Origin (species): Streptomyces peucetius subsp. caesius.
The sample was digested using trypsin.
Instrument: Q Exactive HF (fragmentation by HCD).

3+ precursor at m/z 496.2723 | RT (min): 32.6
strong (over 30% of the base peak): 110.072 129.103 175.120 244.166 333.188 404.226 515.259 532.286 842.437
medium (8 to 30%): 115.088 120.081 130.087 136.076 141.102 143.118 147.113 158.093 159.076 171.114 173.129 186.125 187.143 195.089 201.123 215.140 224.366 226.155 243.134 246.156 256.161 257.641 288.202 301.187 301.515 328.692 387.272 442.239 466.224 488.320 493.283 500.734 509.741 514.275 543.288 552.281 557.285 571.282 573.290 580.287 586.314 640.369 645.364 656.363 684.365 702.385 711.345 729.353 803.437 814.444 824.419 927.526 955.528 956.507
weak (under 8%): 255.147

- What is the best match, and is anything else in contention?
  LGRDELTGLQASAR
Est. probability: 0.99

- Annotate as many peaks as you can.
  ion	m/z
a(2)	143.118
y(1)-NH3	158.093
TG internal	159.076
b(2)	171.114
y(1)	175.120
LT-CO internal	187.143
LT internal	215.140
EL internal	243.134
y(2)	246.156
y(5)-H2O 2+	257.641
y(3)	333.188
y(4)	404.226
b(4)	442.239
y(5)-H2O	514.275
y(5)-NH3	515.259
y(5)	532.286
a(5)	543.288
b(5)	571.282
y(6)	645.364
b(6)	684.365
y(7)	702.385
y(8)	803.437
a(8)	814.444
b(8)-H2O	824.419
b(8)	842.437
a(9)	927.526
b(9)	955.528

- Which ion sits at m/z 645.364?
  The ion observed at m/z 645.364 is y(6). It represents the last 6 residues (LQASAR), charge 1+.

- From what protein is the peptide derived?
  PhzF family phenazine biosynthesis protein (OGH68_05525, A0ABY6I4Q1), residues 229 to 242.

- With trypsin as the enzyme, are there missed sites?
  Missed after R3; count 1.

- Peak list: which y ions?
  y1, y2, y3, y4, y5, y6, y7 and y8.